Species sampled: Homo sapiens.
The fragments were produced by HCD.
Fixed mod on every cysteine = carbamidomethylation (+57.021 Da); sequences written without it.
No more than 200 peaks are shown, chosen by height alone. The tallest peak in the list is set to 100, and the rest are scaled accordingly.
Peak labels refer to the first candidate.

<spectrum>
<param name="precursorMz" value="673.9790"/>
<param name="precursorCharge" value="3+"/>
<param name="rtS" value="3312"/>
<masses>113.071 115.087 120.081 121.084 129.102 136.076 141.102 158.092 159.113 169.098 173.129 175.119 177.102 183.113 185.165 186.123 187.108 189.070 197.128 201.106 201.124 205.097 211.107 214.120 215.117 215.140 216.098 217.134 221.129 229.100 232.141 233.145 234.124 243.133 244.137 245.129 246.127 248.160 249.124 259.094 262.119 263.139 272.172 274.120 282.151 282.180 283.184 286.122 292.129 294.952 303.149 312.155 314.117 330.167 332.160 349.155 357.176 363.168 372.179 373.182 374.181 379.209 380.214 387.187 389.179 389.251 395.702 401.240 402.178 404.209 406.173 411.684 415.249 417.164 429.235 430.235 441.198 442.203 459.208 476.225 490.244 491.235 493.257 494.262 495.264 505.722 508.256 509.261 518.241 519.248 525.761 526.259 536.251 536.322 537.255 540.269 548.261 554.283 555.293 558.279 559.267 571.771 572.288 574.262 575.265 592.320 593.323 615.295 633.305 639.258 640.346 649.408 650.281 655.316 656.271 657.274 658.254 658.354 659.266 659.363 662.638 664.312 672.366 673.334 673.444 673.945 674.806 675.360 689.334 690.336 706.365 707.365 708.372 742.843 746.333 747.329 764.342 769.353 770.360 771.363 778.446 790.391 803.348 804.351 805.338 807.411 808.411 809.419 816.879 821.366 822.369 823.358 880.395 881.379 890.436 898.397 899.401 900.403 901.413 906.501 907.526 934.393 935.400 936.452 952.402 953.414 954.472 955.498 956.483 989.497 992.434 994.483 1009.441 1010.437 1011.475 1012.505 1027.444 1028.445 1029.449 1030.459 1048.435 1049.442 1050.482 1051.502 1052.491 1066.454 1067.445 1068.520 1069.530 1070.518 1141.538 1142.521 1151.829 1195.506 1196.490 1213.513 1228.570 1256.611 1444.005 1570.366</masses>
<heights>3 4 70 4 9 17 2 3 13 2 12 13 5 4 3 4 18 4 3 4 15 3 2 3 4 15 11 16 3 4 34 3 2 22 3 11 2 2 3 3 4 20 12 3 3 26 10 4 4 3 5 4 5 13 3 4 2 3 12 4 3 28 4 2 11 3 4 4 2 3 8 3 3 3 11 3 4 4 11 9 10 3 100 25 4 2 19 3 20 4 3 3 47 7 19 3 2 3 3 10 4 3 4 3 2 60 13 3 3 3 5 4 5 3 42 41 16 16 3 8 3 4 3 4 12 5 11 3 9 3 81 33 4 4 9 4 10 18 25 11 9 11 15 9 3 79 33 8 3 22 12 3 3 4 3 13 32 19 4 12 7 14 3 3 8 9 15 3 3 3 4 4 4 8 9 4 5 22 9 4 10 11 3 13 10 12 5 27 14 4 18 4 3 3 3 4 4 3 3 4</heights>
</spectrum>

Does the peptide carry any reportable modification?
No, none to report.

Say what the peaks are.
y4 = 493.257, y6 = 706.365, y7 = 807.411, imm(F) = 120.081, y5 = 592.320, b5 = 536.251, y2 = 232.141, y6 isotope = 707.365, y7 isotope = 808.411, y3 = 379.209, y10 = 1068.520, y4 isotope = 494.262, b8 = 821.366, b5-H2O = 518.241, a5 = 508.256, b5 isotope = 537.255, a2 = 217.134, b8-H2O = 803.348, y8 = 954.472, y10 isotope = 1069.530, b9-H2O = 934.393, y5 isotope = 593.323, y1 = 175.119, y10-NH3 = 1051.502, b11 = 1066.454, b8 isotope = 822.369, b2 = 245.129, b4 = 389.179, int TN = 216.098, b11-H2O isotope = 1049.442, y7-NH3 = 790.391, b11-H2O = 1048.435, b7 = 764.342, y6-NH3 = 689.334, y18-NH3²⁺ = 953.414, b8-H2O isotope = 804.351, y4-NH3 = 476.225, b7-H2O = 746.333, y7 2nd isotope = 809.419, b9 = 952.402, int GF-CO = 177.102, b5-H2O isotope = 519.248, b10 = 1009.441, int PMG = 286.122, y9-NH3 = 994.483, y3 isotope = 380.214, int NF = 262.119, imm(F) isotope = 121.084, y7-NH3²⁺ = 395.702, y14²⁺ = 742.843, y6 2nd isotope = 708.372, int PM = 229.100, int MG = 189.070, int PM-CO = 201.106, b12 = 1213.513, y2-NH3 = 215.117, int NV-CO = 186.123, y4 2nd isotope = 495.264, int FSG = 292.129, b9-H2O isotope = 935.400, y10-H2O²⁺ = 525.761, int FT = 249.124, a5 isotope = 509.261, b12-H2O = 1195.506, int PMGM = 417.164, int FT-CO = 221.129, y6-NH3 isotope = 690.336, int FSG-H2O = 274.120, b6 = 633.305, b6-H2O = 615.295, y10-H2O²⁺ isotope = 526.259, int FTN = 363.168, int NV = 214.120, y7²⁺ = 404.209, y2 isotope = 233.145, b3 = 332.160, int GF = 205.097, y1-NH3 = 158.092, int NF-CO = 234.124

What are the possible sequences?
1. PFSGFPMGMGGFTNVNFGR (near certain, 99%)

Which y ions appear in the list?
y1, y2, y3, y4, y5, y6, y7, y8, y10 and y14.

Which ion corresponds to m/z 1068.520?
mz=1068.520; ion=y10; description=the last 10 residues (GGFTNVNFGR), charge 1+